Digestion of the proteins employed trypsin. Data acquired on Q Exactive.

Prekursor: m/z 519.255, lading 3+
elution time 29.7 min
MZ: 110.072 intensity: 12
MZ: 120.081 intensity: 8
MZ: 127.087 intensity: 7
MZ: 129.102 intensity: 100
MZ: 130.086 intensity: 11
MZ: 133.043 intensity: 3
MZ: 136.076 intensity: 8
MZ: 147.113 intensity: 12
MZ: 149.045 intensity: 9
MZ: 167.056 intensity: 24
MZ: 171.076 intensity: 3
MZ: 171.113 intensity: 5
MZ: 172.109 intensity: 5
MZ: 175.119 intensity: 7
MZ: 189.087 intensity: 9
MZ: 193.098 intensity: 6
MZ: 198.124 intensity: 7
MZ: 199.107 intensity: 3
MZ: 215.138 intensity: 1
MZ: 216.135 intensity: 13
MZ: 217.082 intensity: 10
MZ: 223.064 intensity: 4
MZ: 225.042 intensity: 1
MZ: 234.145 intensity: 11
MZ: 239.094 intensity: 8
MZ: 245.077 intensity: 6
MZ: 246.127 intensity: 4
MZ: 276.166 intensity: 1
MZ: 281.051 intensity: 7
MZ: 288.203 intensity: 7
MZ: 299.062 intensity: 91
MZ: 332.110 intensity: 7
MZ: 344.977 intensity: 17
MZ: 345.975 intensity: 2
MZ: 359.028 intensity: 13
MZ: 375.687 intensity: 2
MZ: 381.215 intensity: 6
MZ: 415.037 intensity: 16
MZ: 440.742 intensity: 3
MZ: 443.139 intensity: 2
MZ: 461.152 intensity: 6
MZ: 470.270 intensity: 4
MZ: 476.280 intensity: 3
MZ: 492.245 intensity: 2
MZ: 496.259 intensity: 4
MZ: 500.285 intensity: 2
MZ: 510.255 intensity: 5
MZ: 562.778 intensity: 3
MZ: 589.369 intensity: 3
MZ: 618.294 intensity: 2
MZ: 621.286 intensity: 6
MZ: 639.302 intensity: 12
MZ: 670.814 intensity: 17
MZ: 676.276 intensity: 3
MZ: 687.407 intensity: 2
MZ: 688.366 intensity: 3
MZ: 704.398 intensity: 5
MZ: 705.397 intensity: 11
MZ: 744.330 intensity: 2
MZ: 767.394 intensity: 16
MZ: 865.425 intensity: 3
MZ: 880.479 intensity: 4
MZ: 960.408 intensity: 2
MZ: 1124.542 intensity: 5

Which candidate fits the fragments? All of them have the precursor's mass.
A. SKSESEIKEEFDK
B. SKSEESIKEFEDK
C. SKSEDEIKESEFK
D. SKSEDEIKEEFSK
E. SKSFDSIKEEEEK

Answer: D, SKSEDEIKEEFSK. Matched b and y ions stand at 5 for A, 5 for B, 11 for C, 13 for D and 4 for E.

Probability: 99%
Labelled peaks:
y1-H2O 129.102
y11^2+ 670.814
y6 767.394
b2 216.135
y1 147.113
y5 639.302
y1-NH3 130.086
y2 234.145
immonium F 120.081
internal-SED 332.110
b2-H2O 198.124
internal-SEDE 461.152
y3 381.215
y5-H2O 621.286
y4 510.255
y9 1124.542
y8-H2O^2+ 496.259
y7 880.479
b2-NH3 199.107
y7^2+ 440.742
b6 676.276
y9^2+ 562.778
y6-NH3^2+ 375.687
y4-H2O 492.245
y10-H2O^2+ 618.294